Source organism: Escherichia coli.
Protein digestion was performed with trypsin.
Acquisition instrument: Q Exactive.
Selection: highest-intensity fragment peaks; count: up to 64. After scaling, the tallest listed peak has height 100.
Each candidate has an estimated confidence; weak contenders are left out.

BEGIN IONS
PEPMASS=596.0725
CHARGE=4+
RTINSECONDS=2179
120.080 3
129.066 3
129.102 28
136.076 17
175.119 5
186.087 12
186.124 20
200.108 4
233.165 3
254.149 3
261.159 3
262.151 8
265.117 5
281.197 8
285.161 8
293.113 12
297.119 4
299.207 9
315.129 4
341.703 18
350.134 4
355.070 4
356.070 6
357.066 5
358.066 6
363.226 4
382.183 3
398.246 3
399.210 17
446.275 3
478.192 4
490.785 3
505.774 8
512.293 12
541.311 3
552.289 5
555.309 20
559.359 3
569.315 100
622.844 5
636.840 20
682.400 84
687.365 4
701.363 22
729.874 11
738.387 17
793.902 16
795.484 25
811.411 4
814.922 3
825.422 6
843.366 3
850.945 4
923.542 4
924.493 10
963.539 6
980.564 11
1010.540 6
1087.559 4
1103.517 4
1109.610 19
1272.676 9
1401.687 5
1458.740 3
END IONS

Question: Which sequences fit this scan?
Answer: GKLFLGHGAEVYEGQIIGIHSR
Estimated probability: 0.99
Alternative assignments: n/a

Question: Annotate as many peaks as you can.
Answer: [(175.119, "y1"), (262.151, "y2"), (399.210, "y3"), (200.108, "y3^2"), (512.293, "y4"), (569.315, "y5"), (285.161, "y5^2"), (682.400, "y6"), (341.703, "y6^2"), (795.484, "y7"), (398.246, "y7^2"), (923.542, "y8"), (980.564, "y9"), (490.785, "y9^2"), (814.922, "y15^2"), (186.124, "b2"), (299.207, "b3"), (446.275, "b4"), (559.359, "b5"), (1010.540, "b10"), (505.774, "b10^2"), (1109.610, "b11"), (555.309, "b11^2"), (1272.676, "b12"), (636.840, "b12^2"), (701.363, "b13^2"), (1458.740, "b14"), (729.874, "b14^2"), (793.902, "b15^2"), (382.183, "y3-NH3"), (552.289, "y5-NH3"), (963.539, "y9-NH3"), (281.197, "b3-H2O"), (129.066, "int(GA)"), (186.087, "int(GQ)"), (233.165, "int(LF-CO)"), (261.159, "int(LF)"), (265.117, "int(YE-CO)"), (293.113, "int(YE)"), (297.119, "int(EGQ-H2O)"), (315.129, "int(EGQ)"), (350.134, "int(YEG)"), (478.192, "int(YEGQ)"), (120.080, "Imm-F"), (136.076, "Imm-Y")]

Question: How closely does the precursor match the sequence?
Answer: Theory gives m/z 596.0736; the error is then -1.8 ppm.

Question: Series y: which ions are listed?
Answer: y1, y2, y3, y4, y5, y6, y7, y8, y9 and y15.